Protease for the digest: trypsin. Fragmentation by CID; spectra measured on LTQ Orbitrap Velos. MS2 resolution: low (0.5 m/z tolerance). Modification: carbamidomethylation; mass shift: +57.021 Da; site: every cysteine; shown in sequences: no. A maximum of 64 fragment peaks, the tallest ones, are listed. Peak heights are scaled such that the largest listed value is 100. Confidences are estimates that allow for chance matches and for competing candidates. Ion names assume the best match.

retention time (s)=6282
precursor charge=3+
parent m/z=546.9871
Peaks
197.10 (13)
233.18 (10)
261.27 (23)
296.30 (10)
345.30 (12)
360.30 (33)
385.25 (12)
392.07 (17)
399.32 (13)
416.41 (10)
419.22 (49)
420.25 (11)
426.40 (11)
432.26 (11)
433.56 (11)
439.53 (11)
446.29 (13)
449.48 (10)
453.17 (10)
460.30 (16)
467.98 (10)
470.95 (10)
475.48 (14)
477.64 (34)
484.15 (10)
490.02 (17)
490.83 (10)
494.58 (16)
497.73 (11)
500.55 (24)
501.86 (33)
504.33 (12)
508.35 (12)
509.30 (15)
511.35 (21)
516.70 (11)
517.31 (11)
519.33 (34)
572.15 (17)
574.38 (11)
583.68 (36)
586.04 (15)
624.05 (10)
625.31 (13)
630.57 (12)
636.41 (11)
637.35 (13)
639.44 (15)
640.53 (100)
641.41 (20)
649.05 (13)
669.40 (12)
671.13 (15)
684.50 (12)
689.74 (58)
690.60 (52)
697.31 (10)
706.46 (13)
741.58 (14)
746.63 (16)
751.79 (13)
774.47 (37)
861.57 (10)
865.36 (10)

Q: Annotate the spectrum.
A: 419.22 is y3 +PHR(+10.01); 669.40 is y5 +HI; 449.48 is y7++ +DL; 477.64 is y8++ +G; 583.68 is y10++ +VL; 640.53 is y11++ +L; 689.74 is y12++ +V; 746.63 is y13++ +L; 261.27 is b2 +M(+15.99)L; 360.30 is b3 +V; 233.18 is a2; 420.25 is y3 13C

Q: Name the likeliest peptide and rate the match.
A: M(+15.99)LVLVLGDLHIPHR(+10.01) 99%

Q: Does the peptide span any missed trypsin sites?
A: None present.